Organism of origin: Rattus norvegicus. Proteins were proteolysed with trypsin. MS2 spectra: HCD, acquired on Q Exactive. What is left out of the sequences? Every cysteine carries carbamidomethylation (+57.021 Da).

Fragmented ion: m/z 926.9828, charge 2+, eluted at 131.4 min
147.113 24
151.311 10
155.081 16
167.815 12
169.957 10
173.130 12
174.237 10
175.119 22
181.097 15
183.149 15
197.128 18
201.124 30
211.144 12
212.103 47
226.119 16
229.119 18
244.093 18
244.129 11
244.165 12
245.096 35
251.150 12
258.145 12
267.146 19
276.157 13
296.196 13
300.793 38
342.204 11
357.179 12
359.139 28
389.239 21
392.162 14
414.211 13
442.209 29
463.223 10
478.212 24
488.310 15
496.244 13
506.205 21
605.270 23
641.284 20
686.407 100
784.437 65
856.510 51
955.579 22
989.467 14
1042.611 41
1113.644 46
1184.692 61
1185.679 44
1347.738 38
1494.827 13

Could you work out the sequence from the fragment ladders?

Precursor m/z 926.9828 at 2+ works out to 1851.951 Da neutral mass.

From the C-terminus, the y series, with water plus one proton (19.018) as its origin:
y1 147.113: +128.095 = K
y2 276.157: +129.044 = E
y3 389.239: +113.082 = L/I
y4 488.310: +99.071 = V
y6 686.407: +198.097 = a gap that may be P + T (this step gives no order)
y8 856.510: +170.103 = a gap that may be A + V, or G + L/I (this step gives no order)
y9 955.579: +99.069 = V
y10 1042.611: +87.032 = S
y11 1113.644: +71.033 = A
y12 1184.692: +71.048 = A
y13 1347.738: +163.046 = Y
Last y ion to whole peptide (MH+): 505.22 = a stretch of undetermined residues

Beginning at a proton (1.007), read the b ions from the N-terminus:
b(n) 212.103: +211.096 = a gap that may be N + P (this step gives no order)
b(n) 359.139: +147.036 = M(+15.99)
b(n) 506.205: +147.066 = F

These singly charged ions give only part of the sequence: (211.096 Da)M[+15.9949]FYAASV(170.103 Da)(198.097 Da)VLEK. L is written for L/I.

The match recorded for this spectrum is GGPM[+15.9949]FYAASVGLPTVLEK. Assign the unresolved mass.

The gap of 211.096 is GGP, calculated 211.096.
The gap of 170.103 is GL, calculated 170.106.
The gap of 198.097 is PT, calculated 198.100.
The peptide's calculated mass is 1851.944 Da.

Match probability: 99%
Peak identities:
147.11: y1
155.08: internal GP
173.13: internal TV-CO
183.15: internal LP-CO
201.12: internal TV
211.14: internal LP
212.10: b3
226.12: internal SVG-H2O
244.13: internal SVG
245.10: internal PM[+15.9949]
258.15: y2-H2O
276.16: y2
342.20: internal VLE
359.14: b4
389.24: y3
392.16: internal PM[+15.9949]F
442.21: b5-CH4SO
478.21: a5
488.31: y4
506.21: b5
605.27: b6-CH4SO
686.41: y6
856.51: y8
955.58: y9
1042.61: y10
1113.64: y11
1184.69: y12
1347.74: y13
1494.83: y14